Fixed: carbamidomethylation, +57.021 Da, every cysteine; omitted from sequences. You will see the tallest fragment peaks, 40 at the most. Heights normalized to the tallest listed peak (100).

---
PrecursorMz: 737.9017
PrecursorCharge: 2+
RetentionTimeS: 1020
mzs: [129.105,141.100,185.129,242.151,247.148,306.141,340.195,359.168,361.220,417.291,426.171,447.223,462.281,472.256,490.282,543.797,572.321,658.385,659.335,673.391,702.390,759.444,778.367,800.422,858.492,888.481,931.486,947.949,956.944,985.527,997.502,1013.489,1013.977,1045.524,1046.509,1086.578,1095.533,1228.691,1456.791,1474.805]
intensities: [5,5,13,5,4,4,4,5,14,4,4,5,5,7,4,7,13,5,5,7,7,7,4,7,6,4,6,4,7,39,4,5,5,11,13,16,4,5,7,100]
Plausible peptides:
1. ALGFTPEGVADKAAK [99%]
Molecular formula: C66H107N17O21
Monoisotopic mass: 1473.7827 Da
Share of listed intensity explained: 54%
Bonds covered: 7 of 14
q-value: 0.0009
Observed mass: 1473.789 Da
Order not fixed by the main ion series: G8-K15
Peak labels:
precursor 1474.805
y10 985.527
y11 1086.578
b2 185.129
b5-H2O 472.256
y11++ 543.797
y14++ 702.390
y8 759.444
y1-H2O 129.105
b3 242.151
y9 888.481

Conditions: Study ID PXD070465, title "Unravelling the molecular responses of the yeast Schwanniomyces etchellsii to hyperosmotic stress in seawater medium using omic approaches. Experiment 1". Proteolytic enzyme: trypsin. The mass spectrometer was TripleTOF 6600+.